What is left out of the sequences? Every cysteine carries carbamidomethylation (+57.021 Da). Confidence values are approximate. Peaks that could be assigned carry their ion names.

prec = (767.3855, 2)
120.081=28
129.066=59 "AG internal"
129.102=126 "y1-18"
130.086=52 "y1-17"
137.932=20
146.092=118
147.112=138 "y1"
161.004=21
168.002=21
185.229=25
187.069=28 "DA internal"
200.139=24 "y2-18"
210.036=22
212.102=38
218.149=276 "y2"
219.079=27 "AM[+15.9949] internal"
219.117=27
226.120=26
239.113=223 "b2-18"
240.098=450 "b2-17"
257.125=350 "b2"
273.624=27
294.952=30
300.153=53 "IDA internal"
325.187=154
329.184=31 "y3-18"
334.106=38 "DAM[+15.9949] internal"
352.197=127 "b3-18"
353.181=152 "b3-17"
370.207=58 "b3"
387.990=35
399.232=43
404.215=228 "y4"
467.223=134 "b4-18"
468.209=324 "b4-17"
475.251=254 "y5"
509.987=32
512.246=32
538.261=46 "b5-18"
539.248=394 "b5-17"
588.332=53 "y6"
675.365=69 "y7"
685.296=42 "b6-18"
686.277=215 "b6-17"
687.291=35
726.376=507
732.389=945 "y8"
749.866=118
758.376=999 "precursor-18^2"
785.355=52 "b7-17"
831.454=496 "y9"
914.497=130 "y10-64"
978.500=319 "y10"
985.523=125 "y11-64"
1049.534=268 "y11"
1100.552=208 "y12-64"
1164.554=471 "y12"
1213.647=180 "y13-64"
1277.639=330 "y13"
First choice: QQIDAM[+15.9949]VGSLAGEAK 99%
Calculated mass: 1532.7505 Da; Bond coverage: 12 of 14; From protein: Transcription initiation factor TFIID subunit 5 (TAF5, Q15542); Position in protein: 350-364; Organism: Homo sapiens; Neutral mass: 1532.756 Da; Order not fixed by the main ion series: G12-E13

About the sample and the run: Sample source (organism): Homo sapiens. The proteins were cleaved with trypsin. Fragmentation was done with HCD.